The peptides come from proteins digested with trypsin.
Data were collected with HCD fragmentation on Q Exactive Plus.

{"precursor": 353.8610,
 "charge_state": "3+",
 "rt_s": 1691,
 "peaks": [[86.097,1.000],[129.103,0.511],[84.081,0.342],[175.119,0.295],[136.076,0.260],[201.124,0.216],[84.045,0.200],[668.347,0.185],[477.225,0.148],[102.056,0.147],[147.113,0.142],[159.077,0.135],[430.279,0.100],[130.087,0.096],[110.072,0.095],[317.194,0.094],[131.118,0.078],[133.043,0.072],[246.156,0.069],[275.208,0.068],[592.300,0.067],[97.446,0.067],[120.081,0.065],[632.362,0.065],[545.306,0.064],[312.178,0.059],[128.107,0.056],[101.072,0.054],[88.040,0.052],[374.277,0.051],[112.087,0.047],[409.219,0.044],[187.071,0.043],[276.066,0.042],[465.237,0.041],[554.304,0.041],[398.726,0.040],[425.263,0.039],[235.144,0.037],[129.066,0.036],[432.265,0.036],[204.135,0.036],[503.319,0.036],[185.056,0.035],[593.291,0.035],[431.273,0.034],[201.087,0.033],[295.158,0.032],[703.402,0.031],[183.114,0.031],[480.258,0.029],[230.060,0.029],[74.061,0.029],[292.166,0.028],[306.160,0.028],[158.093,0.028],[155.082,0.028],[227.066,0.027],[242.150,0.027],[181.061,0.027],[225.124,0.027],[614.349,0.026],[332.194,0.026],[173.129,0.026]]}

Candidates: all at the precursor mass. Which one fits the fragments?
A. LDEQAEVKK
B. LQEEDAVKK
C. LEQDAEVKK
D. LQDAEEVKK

It's D: LQDAEEVKK.

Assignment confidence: 99%
Fragment assignments: imm(L/I) 86.097 | y1-H2O+ 129.103 | imm(K-NH3) 84.081 | imm(E-H2O) 84.045 | imm(E) 102.056 | y1+ 147.113 | y1-NH3+ 130.087 | y2+ 275.208 | y5+ 632.362 | imm(Q) 101.072 | imm(D) 88.040 | y3+ 374.277 | y8-NH3++ 465.237 | y4+ 503.319 | y6+ 703.402 | y1++ 74.061 | b2+ 242.150 | b2-NH3+ 225.124 | y5-H2O+ 614.349